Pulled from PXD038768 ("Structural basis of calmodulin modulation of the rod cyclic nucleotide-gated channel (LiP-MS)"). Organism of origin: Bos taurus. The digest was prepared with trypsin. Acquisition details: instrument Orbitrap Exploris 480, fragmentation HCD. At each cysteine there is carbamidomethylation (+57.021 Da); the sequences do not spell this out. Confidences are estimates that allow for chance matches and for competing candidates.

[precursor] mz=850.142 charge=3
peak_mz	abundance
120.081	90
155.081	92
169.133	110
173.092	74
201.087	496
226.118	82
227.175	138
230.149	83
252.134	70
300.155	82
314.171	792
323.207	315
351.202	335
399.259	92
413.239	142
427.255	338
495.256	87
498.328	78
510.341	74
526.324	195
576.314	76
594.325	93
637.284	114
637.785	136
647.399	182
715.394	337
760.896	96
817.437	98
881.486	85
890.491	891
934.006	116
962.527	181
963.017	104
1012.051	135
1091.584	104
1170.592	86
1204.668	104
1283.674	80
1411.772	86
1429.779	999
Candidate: AELLVVGSPGPVPQLELSDHHLLK 0.99
Mods: none | Molecular formula: C116H190N30O34 | Monoisotopic mass: 2547.4061 Da | Matched intensity: 77% | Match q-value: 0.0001 | Species: Bos taurus | Precursor neutral mass: 2547.404 Da | Residues the ladder does not order: A1-E2, V6-G7, P9-V12, P13-Q14, E16-D19, H21-K24
Peak identities: y12 (1429.779), y16++ (890.491), b3 (314.171), b2 (201.087), b4 (427.255), y12++ (715.394), PGPV internal (351.202), b5 (526.324), y5 (647.399), LL internal (227.175), y19++ (1012.051), y17++ (934.006), y9 (1091.584), y10 (1204.668), y10-NH3++ (594.325), PG internal (155.081), a4 (399.259), y12-H2O (1411.772), y16-H2O++ (881.486), PQ internal (226.118), a5 (498.328), PGPVPQ internal (576.314), a2 (173.092), y4 (510.341), PGP internal (252.134)